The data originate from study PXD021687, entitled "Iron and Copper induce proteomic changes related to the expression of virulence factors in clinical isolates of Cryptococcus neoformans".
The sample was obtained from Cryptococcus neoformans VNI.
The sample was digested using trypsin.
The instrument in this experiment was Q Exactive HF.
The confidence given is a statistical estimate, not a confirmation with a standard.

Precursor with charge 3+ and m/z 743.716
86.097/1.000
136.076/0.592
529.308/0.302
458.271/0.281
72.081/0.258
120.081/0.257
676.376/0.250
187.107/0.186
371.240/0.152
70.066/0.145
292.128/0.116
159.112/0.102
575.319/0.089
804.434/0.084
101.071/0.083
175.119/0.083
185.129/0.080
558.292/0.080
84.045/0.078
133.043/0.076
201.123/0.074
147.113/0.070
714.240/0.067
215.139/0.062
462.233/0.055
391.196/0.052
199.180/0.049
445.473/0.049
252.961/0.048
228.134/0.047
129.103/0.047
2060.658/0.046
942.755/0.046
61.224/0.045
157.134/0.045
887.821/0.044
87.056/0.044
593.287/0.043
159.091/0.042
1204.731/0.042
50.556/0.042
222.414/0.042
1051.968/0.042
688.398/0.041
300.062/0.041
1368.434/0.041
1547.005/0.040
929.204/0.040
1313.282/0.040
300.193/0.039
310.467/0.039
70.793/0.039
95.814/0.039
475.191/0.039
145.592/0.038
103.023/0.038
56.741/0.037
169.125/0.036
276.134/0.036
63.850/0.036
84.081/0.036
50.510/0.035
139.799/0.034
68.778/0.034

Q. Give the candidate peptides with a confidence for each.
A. LAYNILTEC[Carbamidomethyl]LAYQFASPVR
Est. probability: 0.99

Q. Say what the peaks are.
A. 175.12: y1; 371.24: y3; 458.27: y4; 529.31: y5; 676.38: y6; 804.43: y7; 185.13: b2; 462.23: b4; 575.32: b5; 688.40: b6; 558.29: b5-NH3; 157.13: a2; 215.14: LT internal; 228.13: NI internal; 276.13: QF internal; 292.13: YQ internal; 391.20: YNI internal; 70.07: immonium P; 72.08: immonium V; 84.05: immonium E-H2O; 86.10: immonium L/I; 87.06: immonium N; 101.07: immonium Q; 120.08: immonium F; 133.04: immonium C(cam); 136.08: immonium Y